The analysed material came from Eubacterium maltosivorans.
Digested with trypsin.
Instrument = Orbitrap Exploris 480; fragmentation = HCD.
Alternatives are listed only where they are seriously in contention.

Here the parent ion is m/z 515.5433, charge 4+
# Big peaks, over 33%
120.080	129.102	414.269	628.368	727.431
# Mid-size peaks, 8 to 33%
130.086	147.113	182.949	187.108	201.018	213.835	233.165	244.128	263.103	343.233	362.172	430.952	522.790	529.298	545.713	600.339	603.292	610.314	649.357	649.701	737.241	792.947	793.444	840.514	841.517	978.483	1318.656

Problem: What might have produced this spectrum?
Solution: IFDVMKEIDKIVVDAPVK
Probability correct: 0.99

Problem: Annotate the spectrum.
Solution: 120.080 imm F; 129.102 y1-H2O; 130.086 y1-NH3; 147.113 y1; 233.165 a2; 244.128 int(DK); 263.103 int(FD); 343.233 y3; 362.172 int(FDV); 414.269 y4; 529.298 y5; 600.339 y16^3; 610.314 b10^2; 628.368 y6; 649.357 y17^3; 727.431 y7; 792.947 y14^2; 793.444 y14^2 M+1; 840.514 y8; 841.517 y8 M+1